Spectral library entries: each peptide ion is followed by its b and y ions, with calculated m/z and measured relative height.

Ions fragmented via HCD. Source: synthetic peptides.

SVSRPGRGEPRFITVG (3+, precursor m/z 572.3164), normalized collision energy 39
175.108 ... 50 y2
187.108 ... 65 b2
276.155 ... 5 y3
370.712 ... 33 b7²⁺
399.222 ... 9 b8²⁺
430.241 ... 37 b4
463.744 ... 98 b9²⁺
527.294 ... 5 b5
566.317 ... 52 y10²⁺
590.321 ... 9 b11²⁺
643.354 ... 96 y12²⁺
720.397 ... 6 b13²⁺
740.416 ... 63 b7
764.921 ... 13 y14²⁺
789.462 ... 100 y7
814.455 ... 12 y15²⁺
975.526 ... 24 y9

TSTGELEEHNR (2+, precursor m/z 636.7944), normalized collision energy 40
175.119 ... 48 y1
189.087 ... 38 b2
289.162 ... 32 y2
399.199 ... 14 y6²⁺
426.221 ... 73 y3
492.231 ... 26 y8²⁺
542.755 ... 12 y9²⁺
555.263 ... 75 y4
586.271 ... 9 y10²⁺
684.306 ... 100 y5
797.390 ... 97 y6
926.433 ... 37 y7
983.454 ... 88 y8
1084.502 ... 45 y9
1171.534 ... 8 y10

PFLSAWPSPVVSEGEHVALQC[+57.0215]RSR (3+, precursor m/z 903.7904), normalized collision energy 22
245.128 ... 10 b2
358.213 ... 7 b3
445.245 ... 3 b4
516.282 ... 12 b5
702.361 ... 27 b6
799.414 ... 1 b7
912.463 ... 2 y16²⁺
955.979 ... 4 y17²⁺
1004.505 ... 100 y18²⁺
1097.545 ... 28 y19²⁺
1133.063 ... 7 y20²⁺
1176.579 ... 18 y21²⁺
1233.121 ... 10 y22²⁺

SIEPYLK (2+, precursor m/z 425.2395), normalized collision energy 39
147.113 ... 87 y1
201.123 ... 58 b2
260.197 ... 100 y2
260.660 ... 2 y4²⁺
423.260 ... 44 y3
520.313 ... 61 y4
649.356 ... 10 y5

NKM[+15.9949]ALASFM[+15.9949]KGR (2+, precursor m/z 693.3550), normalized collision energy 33
175.119 ... 58 y1
232.140 ... 17 y2
243.145 ... 80 b2
360.235 ... 14 y3
390.181 ... 30 b3
461.218 ... 13 b4
572.286 ... 15 y10²⁺
574.302 ... 16 b5
636.334 ... 39 y11²⁺
654.339 ... 14 y5
741.371 ... 45 y6
812.408 ... 85 y7
925.492 ... 55 y8
996.530 ... 100 y9
1143.565 ... 47 y10

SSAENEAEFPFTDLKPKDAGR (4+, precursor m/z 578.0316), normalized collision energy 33
175.071 ... 6 b2
175.119 ... 5 y1
303.178 ... 18 y3
322.180 ... 6 y6²⁺
375.151 ... 3 b4
418.204 ... 4 y4
442.769 ... 10 y8²⁺
448.914 ... 33 y12³⁺
489.194 ... 3 b5
497.937 ... 6 y13³⁺
500.283 ... 6 y9²⁺
546.299 ... 7 y5
550.807 ... 30 y10²⁺
618.237 ... 8 b6
624.341 ... 29 y11²⁺
643.352 ... 38 y6
672.867 ... 100 y12²⁺
689.274 ... 3 b7
746.401 ... 23 y13²⁺
771.447 ... 9 y7
810.923 ... 9 y14²⁺
818.316 ... 6 b8
846.441 ... 8 y15²⁺
884.531 ... 5 y8
1100.606 ... 3 y10

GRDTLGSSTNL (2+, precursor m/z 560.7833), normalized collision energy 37
132.102 ... 98 y1
246.145 ... 46 y2
543.289 ... 67 b5
600.310 ... 82 b6
687.342 ... 100 b7
774.374 ... 90 b8
875.422 ... 67 b9
989.465 ... 79 b10

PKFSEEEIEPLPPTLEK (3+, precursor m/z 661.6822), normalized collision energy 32
147.113 ... 8 y1
226.155 ... 8 b2
276.155 ... 2 y2
342.700 ... 19 y6²⁺
424.195 ... 7 b7²⁺
447.768 ... 4 y8²⁺
480.737 ... 3 b8²⁺
587.340 ... 9 y5
593.785 ... 6 b10²⁺
684.393 ... 100 y6
718.341 ... 8 b6
797.477 ... 5 y7
847.383 ... 24 b7
894.529 ... 31 y8
960.467 ... 16 b8
1023.572 ... 6 y9
1089.510 ... 13 b9
1299.647 ... 3 b11

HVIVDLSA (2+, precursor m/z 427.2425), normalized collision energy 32
177.087 ... 62 y2
237.135 ... 62 b2
350.219 ... 39 b3
382.719 ... 2 b7²⁺
449.287 ... 19 b4
564.314 ... 100 b5
677.398 ... 21 b6

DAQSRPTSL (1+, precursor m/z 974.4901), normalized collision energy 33
187.071 ... 4 b2
219.134 ... 3 y2
315.130 ... 16 b3
402.162 ... 5 b4
417.234 ... 33 y4
558.263 ... 46 b5
660.367 ... 5 y6
843.396 ... 6 b8
859.463 ... 100 y8

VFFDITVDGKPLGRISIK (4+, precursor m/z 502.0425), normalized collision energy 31
147.113 ... 11 y1
247.144 ... 32 b2
260.197 ... 3 y2
347.229 ... 2 y3
356.901 ... 3 y10³⁺
428.266 ... 4 y12³⁺
442.290 ... 18 y8²⁺
461.949 ... 8 y13³⁺
499.643 ... 13 y14³⁺
506.337 ... 3 y9²⁺
509.239 ... 2 b4
534.848 ... 25 y10²⁺
537.986 ... 11 y15³⁺
587.009 ... 32 y16³⁺
592.362 ... 38 y11²⁺
636.031 ... 6 y17³⁺
641.896 ... 41 y12²⁺
673.436 ... 3 y6
692.420 ... 100 y13²⁺
748.962 ... 51 y14²⁺
786.520 ... 2 y7
806.475 ... 69 y15²⁺
880.009 ... 12 y16²⁺
883.572 ... 34 y8
1068.689 ... 2 y10
1183.716 ... 2 y11

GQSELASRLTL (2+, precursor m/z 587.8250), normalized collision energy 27
132.102 ... 10 y1
186.087 ... 55 b2
233.150 ... 24 y2
273.119 ... 13 b3
402.162 ... 9 b4
415.212 ... 8 b8²⁺
471.754 ... 6 b9²⁺
502.335 ... 8 y4
515.246 ... 7 b5
522.278 ... 19 b10²⁺
586.283 ... 3 b6
589.367 ... 38 y5
660.404 ... 75 y6
773.488 ... 51 y7
829.416 ... 13 b8
902.531 ... 29 y8
942.500 ... 22 b9
989.563 ... 100 y9
1043.548 ... 8 b10

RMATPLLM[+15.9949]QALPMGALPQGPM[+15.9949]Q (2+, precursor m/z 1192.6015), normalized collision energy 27
288.149 ... 1 b2
294.112 ... 2 y2
359.186 ... 2 b3
391.165 ... 15 y3
448.186 ... 21 y4
460.234 ... 7 b4
576.245 ... 2 y5
670.365 ... 2 b12²⁺
670.370 ... 2 b6
673.297 ... 100 y6
783.455 ... 4 b7
786.381 ... 9 y7
799.914 ... 2 b15²⁺
857.419 ... 2 y8
914.440 ... 4 y9
930.490 ... 3 b8
997.523 ... 2 b19²⁺
1058.549 ... 2 b9
1119.567 ... 2 b21²⁺
1129.586 ... 6 b10
1142.533 ... 34 y11
1242.670 ... 44 b11
1255.617 ... 3 y12
1470.763 ... 5 b13
1527.784 ... 2 b14
1598.822 ... 7 b15
1711.906 ... 58 b16
1937.017 ... 9 b18
1994.038 ... 5 b19

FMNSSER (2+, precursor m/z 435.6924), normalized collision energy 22
175.119 ... 3 y1
279.116 ... 20 b2
362.158 ... 4 y6²⁺
391.194 ... 6 y3
393.159 ... 3 b3
478.226 ... 14 y4
480.191 ... 1 b4
592.269 ... 100 y5
723.309 ... 15 y6